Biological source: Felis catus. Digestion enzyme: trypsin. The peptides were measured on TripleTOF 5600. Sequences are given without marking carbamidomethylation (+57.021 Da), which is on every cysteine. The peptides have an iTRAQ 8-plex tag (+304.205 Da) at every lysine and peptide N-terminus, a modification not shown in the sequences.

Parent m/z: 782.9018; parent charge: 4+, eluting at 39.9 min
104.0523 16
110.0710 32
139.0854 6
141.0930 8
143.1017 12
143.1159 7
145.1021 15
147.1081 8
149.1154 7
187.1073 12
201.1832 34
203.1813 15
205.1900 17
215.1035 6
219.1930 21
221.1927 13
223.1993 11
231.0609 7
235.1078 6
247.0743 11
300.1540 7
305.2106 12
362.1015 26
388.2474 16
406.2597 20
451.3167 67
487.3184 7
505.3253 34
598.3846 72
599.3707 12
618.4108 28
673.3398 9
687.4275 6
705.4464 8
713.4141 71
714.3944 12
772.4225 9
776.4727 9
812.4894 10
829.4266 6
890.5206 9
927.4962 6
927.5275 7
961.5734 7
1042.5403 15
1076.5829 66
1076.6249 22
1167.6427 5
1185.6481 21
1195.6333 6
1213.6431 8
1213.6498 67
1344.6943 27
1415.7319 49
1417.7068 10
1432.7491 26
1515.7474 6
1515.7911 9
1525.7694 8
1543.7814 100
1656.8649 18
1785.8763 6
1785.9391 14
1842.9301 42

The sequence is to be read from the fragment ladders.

The precursor sits at m/z 782.9018 with charge 4+, so the neutral mass is 3127.578 Da.

y ladder, read from the C-terminal end, beginning with water plus a proton (19.018):
y1 451.3167: +432.2989 = K(+304.21)
y2 598.3846: +147.0679 = F
y3 713.4141: +115.0295 = D
y4 812.4894: +99.0753 = V
y6 1042.5403: +230.0509 = maybe D + D
Last y ion to whole peptide (MH+): 2086.05 = residues left unassigned

b series read N-terminus first; origin at a proton (1.007):
b1 406.2597: +405.2524 = T with the terminal +304.21
b2 505.3253: +99.0656 = V
b3 618.4108: +113.0855 = L/I
b4 705.4464: +87.0356 = S
b5 776.4727: +71.0263 = A
b6 890.5206: +114.0479 = N
b7 961.5734: +71.0528 = A
b8 1076.5829: +115.0095 = D
b9 1213.6498: +137.0669 = H
b10 1344.6943: +131.0445 = M
b11 1415.7319: +71.0376 = A
b12 1543.7814: +128.0495 = Q
b13 1656.8649: +113.0835 = L/I
b 1842.9301: +186.0652 = a gap, perhaps W, or A + D, or E + G

b 1842.9301 plus y 1042.5403 differs from the neutral mass plus two protons by 244.12 = a gap, perhaps F + P, or L/I + M

These steps get as far as TVLSANADHMAQL[186.0652][244.12][230.0509]VDFK, leaving the gaps open. L = Leu or Ile.

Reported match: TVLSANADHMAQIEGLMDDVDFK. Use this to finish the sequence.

EG weighs 186.064, for the gap of 186.0652.
LM weighs 244.125, for the gap of 244.12.
DD weighs 230.054, for the gap of 230.0509.
Calculated mass 3127.578 Da; observed 3127.578 Da.

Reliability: firm
Peak identities:
104.0523	imm(M)
110.0710	imm(H)
187.1073	DV-CO internal
215.1035	DV internal
231.0609	DD internal
247.0743	MD internal
300.1540	IEG internal
305.2106	tag ion
362.1015	MDD internal
406.2597	b1
451.3167	y1
487.3184	b2-H2O
505.3253	b2
598.3846	y2
618.4108	b3
687.4275	b4-H2O
705.4464	b4
713.4141	y3
776.4727	b5
812.4894	y4
890.5206	b6
927.4962	y5
961.5734	b7
1042.5403	y6
1076.5829	b8
1185.6481	a9
1195.6333	b9-H2O
1213.6498	b9
1344.6943	b10
1415.7319	b11
1515.7911	a12
1525.7694	b12-H2O
1543.7814	b12
1656.8649	b13
1785.9391	b14
1842.9301	b15